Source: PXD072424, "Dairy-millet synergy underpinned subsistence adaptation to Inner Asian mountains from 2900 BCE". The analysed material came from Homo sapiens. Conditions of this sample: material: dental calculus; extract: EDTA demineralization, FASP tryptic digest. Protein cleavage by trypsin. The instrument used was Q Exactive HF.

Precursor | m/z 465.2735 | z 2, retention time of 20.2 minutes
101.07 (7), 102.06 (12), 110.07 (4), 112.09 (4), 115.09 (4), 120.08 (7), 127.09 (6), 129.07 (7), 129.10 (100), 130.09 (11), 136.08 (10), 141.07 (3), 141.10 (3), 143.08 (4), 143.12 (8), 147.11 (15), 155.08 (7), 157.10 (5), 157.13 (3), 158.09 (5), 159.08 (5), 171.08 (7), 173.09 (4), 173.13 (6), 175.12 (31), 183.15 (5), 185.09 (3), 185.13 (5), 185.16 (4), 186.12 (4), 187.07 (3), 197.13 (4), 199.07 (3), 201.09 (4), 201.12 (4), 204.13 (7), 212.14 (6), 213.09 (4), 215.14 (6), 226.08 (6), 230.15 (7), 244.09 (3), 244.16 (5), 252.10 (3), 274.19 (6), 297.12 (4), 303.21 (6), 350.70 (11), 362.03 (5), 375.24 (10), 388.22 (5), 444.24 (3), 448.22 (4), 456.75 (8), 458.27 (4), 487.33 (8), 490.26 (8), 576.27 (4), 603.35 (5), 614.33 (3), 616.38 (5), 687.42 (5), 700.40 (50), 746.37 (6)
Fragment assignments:
175.12: y1 +R
274.19: y2 +V
375.24: y3 +T
490.26: y4 +N[+0.9840]
603.35: y5 +L
700.40: y6 +P
350.70: y6++
230.15: b2 +TK
158.09: y1-NH3
212.14: b2-H2O
112.09: immonium R-NH3
Sequence: TKPLN[+0.9840]TVR
Posterior probability: 99%
Modified residues: deamidation on N5; Calculated monoisotopic mass: 928.5342 Da; Cleavages seen: 6 of 7; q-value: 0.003; Source protein: Collagen alpha-1(XII) chain (COL12A1, Q99715); Residues: 1841-1848; Protein's organism: Homo sapiens; Precursor neutral mass: 928.532 Da; Residues the ladder does not order: T1-K2